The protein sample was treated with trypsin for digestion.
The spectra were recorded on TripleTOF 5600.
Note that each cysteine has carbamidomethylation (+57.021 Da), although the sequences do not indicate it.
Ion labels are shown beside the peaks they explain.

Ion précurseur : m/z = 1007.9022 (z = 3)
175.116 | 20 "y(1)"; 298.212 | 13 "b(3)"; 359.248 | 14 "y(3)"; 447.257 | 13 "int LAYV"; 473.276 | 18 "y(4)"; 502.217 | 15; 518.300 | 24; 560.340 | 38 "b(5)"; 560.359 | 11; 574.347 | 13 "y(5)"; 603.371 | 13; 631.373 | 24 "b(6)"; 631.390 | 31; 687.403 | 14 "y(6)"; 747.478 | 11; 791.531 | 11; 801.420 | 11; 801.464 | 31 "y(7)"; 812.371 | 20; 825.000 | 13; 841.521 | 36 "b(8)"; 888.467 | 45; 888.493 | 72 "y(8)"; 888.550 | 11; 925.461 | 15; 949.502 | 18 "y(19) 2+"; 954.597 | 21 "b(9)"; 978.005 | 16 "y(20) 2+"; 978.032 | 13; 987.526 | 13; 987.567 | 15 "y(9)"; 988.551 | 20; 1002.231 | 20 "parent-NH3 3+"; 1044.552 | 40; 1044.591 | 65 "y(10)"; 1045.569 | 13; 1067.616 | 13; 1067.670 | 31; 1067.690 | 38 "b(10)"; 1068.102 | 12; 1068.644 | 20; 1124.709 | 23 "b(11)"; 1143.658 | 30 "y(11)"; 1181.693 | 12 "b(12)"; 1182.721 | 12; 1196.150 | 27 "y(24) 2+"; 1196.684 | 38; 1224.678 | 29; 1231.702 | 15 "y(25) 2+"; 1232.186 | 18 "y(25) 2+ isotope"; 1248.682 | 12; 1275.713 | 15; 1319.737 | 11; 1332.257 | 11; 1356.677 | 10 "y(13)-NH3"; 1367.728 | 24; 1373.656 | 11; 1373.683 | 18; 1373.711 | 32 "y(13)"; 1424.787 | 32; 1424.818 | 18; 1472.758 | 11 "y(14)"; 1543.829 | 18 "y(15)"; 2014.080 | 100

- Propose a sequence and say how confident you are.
  ILAYVAPILLGGPVTAVDDVGVSNITNALR
Match probability: 99%

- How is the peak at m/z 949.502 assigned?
  m/z 949.502: y(19) 2+, the last 19 residues (GPVTAVDDVGVSNITNALR), charge 2+.

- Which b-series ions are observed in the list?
  b3, b5, b6, b8, b9, b10, b11 and b12.

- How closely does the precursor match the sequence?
  By calculation the m/z is 1007.9043, which means an error of -2.1 ppm.

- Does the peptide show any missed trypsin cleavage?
  No missed sites.